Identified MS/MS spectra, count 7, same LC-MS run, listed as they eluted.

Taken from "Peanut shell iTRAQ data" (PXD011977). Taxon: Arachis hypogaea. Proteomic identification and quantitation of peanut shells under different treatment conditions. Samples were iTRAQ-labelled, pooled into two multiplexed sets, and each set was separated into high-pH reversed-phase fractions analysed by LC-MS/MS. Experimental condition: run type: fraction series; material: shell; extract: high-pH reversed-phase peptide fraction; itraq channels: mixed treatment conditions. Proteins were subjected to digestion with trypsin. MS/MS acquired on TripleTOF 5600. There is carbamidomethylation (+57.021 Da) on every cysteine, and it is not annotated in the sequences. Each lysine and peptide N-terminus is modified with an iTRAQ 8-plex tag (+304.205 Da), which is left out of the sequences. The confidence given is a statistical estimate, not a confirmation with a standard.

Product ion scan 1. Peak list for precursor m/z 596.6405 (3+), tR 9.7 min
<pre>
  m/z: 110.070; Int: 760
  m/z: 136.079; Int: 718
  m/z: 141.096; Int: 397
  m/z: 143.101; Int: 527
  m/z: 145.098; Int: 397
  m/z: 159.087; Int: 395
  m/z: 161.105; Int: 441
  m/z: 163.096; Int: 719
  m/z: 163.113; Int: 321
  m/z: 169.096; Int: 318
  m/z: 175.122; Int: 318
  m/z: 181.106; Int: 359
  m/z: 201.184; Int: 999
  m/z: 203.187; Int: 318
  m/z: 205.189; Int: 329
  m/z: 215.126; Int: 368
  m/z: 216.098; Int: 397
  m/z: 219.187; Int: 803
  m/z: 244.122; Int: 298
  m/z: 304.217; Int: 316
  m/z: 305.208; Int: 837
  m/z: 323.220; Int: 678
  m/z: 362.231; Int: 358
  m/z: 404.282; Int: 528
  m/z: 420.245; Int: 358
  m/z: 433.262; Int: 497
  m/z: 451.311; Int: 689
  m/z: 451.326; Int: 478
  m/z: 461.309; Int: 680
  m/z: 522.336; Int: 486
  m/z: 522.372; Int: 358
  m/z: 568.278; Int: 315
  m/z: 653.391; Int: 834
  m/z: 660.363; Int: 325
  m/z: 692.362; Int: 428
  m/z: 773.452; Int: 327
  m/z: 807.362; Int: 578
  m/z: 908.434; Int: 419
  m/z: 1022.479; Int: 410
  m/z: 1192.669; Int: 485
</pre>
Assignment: GASGDDTNLMAK (confidence 99%)
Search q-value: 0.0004 | Precursor neutral mass: 1786.900 Da
Peak assignments: [(362.23, "b1+"), (451.31, "y1+"), (653.39, "y3+"), (692.36, "b5+"), (908.43, "b7+"), (1022.48, "b8+")]

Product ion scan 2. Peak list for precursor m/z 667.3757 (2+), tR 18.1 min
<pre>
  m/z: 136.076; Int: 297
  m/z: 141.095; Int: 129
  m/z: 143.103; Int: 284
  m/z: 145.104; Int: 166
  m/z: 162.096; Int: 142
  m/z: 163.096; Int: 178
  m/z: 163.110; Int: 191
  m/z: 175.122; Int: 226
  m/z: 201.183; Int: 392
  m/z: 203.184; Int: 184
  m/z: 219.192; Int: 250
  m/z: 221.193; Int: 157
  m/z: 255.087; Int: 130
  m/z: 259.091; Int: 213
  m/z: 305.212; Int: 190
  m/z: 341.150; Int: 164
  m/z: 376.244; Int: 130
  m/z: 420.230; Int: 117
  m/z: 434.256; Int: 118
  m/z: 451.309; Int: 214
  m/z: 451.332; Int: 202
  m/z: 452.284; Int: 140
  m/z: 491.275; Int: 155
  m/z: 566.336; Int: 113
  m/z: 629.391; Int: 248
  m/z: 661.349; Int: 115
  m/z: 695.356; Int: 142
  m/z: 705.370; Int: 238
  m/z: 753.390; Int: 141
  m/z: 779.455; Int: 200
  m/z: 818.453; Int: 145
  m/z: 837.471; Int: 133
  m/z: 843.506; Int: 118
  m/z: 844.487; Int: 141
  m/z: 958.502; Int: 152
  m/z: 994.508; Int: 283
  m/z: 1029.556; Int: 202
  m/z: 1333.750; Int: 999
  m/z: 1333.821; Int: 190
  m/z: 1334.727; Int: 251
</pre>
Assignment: ADVDIVIER (confidence 99%)
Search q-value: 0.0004 | Precursor neutral mass: 1332.737 Da
Peak assignments: [(175.12, "y1+"), (305.21, "intact tag"), (376.24, "b1+"), (491.28, "b2+"), (629.39, "y5+"), (705.37, "b4+"), (818.45, "b5+"), (843.51, "y7+"), (958.50, "y8+"), (1333.75, "parent+")]

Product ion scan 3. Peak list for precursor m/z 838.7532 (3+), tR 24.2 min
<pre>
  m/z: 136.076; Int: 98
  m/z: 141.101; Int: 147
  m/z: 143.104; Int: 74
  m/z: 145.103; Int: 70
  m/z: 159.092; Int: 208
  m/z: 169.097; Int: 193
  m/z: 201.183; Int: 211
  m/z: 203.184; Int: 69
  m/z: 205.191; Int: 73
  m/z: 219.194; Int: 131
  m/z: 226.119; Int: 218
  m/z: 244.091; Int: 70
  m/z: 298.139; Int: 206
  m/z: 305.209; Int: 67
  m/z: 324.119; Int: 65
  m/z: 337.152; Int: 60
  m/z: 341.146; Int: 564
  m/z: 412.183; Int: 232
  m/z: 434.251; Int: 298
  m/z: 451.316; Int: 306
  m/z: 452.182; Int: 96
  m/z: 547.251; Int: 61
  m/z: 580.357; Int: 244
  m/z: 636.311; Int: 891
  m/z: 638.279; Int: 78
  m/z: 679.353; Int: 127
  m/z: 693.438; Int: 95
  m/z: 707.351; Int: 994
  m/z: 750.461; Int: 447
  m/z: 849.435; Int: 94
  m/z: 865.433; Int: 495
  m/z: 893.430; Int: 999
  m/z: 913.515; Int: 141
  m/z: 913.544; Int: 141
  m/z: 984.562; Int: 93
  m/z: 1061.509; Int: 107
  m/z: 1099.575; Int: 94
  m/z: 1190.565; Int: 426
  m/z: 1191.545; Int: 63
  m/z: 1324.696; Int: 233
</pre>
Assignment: ESDAWPAEPQDAYGLEK (confidence 99%)
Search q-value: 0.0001 | Precursor neutral mass: 2513.238 Da
Peak assignments: [(136.08, "immonium Y"), (141.10, "internal-PA-CO"), (159.09, "immonium W"), (169.10, "internal-PA"), (226.12, "internal-PQ"), (244.09, "internal-QD"), (298.14, "internal-PAE"), (305.21, "intact tag"), (341.15, "internal-PQD"), (412.18, "internal-PQDA"), (434.25, "b1+"), (451.32, "y1+"), (580.36, "y2+"), (636.31, "b3+"), (638.28, "internal-PAEPQD"), (679.35, "a4+"), (693.44, "y3+"), (707.35, "b4+"), (750.46, "y4+"), (865.43, "a5+"), (893.43, "b5+"), (913.52, "y5+"), (984.56, "y6+"), (1061.51, "b7+"), (1099.58, "y7+"), (1190.57, "b8+"), (1324.70, "y9+")]

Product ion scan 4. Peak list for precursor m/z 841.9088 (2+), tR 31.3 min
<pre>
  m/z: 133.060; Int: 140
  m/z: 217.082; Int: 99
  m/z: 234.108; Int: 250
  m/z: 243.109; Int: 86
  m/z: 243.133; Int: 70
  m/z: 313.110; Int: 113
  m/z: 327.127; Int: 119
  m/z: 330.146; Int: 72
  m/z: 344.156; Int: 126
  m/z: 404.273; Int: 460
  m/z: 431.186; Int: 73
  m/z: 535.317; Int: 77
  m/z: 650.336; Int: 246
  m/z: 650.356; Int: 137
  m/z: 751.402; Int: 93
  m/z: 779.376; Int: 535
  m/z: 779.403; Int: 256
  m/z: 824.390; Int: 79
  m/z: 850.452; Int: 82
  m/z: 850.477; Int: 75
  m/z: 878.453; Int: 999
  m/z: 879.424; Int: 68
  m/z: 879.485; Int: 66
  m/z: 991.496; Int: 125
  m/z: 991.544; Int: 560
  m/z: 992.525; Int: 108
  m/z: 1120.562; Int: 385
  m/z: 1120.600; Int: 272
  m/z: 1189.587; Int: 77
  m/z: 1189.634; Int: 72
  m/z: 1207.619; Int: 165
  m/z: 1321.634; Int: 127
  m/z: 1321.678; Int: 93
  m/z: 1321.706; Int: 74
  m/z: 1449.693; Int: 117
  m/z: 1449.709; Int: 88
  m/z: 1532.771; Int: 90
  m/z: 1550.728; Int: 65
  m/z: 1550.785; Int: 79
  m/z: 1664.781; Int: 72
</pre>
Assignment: VMDEVLESNQTN (confidence 99%)
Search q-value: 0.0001 | Precursor neutral mass: 1681.803 Da
Peak assignments: [(133.06, "y1+"), (217.08, "y2-NH3+"), (234.11, "y2+"), (243.11, "internal-NQ"), (243.13, "internal-LE"), (344.16, "y3-H2O+"), (404.27, "b1+"), (431.19, "internal-SNQT"), (535.32, "b2+"), (650.36, "b3+"), (751.40, "a4+"), (779.40, "b4+"), (878.45, "b5+"), (991.54, "b6+"), (1120.60, "b7+"), (1189.59, "b8-H2O+"), (1207.62, "b8+"), (1321.68, "b9+"), (1449.71, "b10+"), (1532.77, "b11-H2O+"), (1550.79, "b11+")]

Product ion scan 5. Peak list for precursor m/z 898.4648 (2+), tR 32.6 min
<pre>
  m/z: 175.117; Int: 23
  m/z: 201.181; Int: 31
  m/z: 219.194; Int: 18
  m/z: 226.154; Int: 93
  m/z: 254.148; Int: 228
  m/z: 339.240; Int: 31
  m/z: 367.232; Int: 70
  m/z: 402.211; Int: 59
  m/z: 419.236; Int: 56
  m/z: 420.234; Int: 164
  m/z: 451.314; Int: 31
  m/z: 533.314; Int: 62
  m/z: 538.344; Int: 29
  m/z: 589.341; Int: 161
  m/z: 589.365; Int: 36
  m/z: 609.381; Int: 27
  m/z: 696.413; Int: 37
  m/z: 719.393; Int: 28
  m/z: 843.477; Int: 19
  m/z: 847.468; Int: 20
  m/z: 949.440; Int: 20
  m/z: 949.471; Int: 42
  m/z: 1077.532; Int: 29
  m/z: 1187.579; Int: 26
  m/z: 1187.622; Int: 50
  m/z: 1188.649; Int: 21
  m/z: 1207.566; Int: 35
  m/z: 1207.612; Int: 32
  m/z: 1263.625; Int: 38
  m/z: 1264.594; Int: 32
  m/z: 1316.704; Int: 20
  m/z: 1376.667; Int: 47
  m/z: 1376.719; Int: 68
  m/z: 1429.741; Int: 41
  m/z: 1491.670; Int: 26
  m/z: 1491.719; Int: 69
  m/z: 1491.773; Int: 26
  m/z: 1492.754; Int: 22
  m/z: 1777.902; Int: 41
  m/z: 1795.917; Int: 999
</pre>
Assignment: DLWQTGSDGIPFR (confidence 99%)
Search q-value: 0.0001 | Precursor neutral mass: 1794.915 Da
Peak assignments: [(175.12, "y1+"), (402.21, "y3-NH3+"), (419.24, "y3+"), (420.23, "b1+"), (533.31, "b2+"), (589.34, "y5+"), (719.39, "b3+"), (847.47, "b4+"), (949.47, "y9+"), (1077.53, "y10+"), (1207.61, "b8+"), (1263.63, "y11+"), (1264.59, "b9+"), (1376.72, "y12+"), (1795.92, "parent+")]

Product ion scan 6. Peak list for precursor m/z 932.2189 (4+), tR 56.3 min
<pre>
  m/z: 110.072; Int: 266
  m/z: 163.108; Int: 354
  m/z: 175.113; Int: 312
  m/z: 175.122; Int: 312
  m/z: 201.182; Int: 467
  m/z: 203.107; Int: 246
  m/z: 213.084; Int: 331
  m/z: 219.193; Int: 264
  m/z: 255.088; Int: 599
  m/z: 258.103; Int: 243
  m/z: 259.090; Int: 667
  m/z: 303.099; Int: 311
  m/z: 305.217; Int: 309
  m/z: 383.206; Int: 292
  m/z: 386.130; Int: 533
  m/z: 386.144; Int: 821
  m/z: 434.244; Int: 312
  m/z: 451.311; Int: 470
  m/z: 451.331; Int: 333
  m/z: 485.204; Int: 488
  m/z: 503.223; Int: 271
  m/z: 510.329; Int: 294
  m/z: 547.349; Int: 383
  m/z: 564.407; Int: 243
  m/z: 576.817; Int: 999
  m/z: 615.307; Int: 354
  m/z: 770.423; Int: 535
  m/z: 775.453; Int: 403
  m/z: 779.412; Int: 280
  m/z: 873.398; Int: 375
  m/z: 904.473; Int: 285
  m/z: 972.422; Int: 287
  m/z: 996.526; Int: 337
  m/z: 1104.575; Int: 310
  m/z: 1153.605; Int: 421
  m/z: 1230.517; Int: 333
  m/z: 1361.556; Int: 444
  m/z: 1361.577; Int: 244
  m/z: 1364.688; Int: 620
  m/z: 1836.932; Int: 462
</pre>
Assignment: ELLDEEAEQFLMHPFIDPDPERPWLAQR (confidence 90%)
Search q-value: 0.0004 | Precursor neutral mass: 3724.846 Da
Peak assignments: [(110.07, "immonium H"), (175.12, "y1+"), (383.21, "internal-PER"), (547.35, "b2+"), (576.82, "y9++"), (770.42, "y6+"), (775.45, "b4+"), (1104.58, "b7+"), (1364.69, "y11+"), (1836.93, "y15+")]

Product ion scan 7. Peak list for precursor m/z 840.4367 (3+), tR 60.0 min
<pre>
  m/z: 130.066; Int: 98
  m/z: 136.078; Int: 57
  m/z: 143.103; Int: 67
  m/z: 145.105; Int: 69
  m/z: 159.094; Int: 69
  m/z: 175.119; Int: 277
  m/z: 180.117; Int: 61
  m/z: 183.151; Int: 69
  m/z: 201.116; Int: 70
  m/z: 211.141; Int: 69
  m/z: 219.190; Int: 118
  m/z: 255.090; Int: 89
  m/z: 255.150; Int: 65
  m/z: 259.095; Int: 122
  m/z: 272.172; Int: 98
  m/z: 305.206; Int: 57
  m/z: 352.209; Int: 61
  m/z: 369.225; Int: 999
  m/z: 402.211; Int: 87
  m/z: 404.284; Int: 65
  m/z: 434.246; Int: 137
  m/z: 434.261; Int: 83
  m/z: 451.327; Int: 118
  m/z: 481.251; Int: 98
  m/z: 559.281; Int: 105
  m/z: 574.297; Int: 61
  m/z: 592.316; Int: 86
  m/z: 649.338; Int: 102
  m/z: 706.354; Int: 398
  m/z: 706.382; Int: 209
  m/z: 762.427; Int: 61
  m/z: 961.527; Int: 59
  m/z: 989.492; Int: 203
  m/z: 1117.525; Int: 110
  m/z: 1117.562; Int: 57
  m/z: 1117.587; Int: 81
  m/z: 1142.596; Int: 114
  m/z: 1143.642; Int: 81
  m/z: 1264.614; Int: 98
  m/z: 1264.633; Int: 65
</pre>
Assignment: ESAGGPWQFIGLMPLFDPPR (confidence 99%)
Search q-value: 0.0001 | Precursor neutral mass: 2518.288 Da
Peak assignments: [(159.09, "immonium W"), (175.12, "y1+"), (255.15, "y2-NH3+"), (272.17, "y2+"), (369.23, "y3+"), (434.26, "b1+"), (592.32, "b3+"), (649.34, "b4+"), (706.35, "b5+"), (989.49, "b7+"), (1117.56, "b8+"), (1142.60, "y10+"), (1264.63, "b9+")]